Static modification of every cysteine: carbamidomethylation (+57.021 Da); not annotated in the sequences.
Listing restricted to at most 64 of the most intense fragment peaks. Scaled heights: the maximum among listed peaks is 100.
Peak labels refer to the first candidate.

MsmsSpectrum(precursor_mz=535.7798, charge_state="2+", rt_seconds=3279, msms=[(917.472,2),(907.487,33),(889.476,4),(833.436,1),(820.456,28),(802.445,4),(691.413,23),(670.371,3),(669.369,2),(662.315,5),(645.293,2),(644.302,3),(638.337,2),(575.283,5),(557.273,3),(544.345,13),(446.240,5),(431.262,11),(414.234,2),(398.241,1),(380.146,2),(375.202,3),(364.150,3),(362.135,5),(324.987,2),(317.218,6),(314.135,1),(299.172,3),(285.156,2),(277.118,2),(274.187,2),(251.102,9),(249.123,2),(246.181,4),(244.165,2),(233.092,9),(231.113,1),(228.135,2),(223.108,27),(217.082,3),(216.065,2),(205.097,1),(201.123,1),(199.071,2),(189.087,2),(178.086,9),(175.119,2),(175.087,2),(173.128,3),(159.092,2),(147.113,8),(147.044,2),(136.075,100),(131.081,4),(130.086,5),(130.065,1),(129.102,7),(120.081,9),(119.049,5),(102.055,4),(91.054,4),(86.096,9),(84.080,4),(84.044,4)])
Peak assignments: immonium E-H2O at 84.044; immonium K-NH3 at 84.080; immonium L/I at 86.096; immonium E at 102.055; immonium F at 120.081; y1-H2O at 129.102; y1-NH3 at 130.086; immonium Y at 136.075; y1 at 147.113; internal SE-CO at 189.087; internal SE-H2O at 199.071; internal SE at 217.082; a2 at 223.108; internal LN at 228.135; b2-H2O at 233.092; y2 at 246.181; internal EF-CO at 249.123; b2 at 251.102; internal EF at 277.118; internal NAV at 285.156; internal LNA at 299.172; y3 at 317.218; b3-H2O at 362.135; internal SEF at 364.150; internal FLN at 375.202; b3 at 380.146; internal LNAV at 398.241; y4-NH3 at 414.234; y4 at 431.262; internal FLNA at 446.240; y5 at 544.345; y6 at 691.413; y7-H2O at 802.445; y7 at 820.456; y8-H2O at 889.476; y8 at 907.487
Candidate peptides:
1) YSEFLNAVK: high
PTMs: none | Chemical formula: C50H75N11O15 | Calculated monoisotopic mass: 1069.5444 Da | Matched intensity: 82% | Backbone bonds with an ion: 8 of 8 | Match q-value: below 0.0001 | Taxon: Pisum sativum | Precursor neutral mass: 1069.545 Da | Stretches of unproven order: none

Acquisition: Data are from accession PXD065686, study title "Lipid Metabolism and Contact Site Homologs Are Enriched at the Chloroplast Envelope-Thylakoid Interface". Organism of origin: Lathyrus oleraceus. Sample details: material: chloroplast membrane fraction; extract: sucrose gradient membrane fraction, in-gel tryptic digest. Cleavage enzyme: trypsin. Data were collected on Orbitrap Eclipse.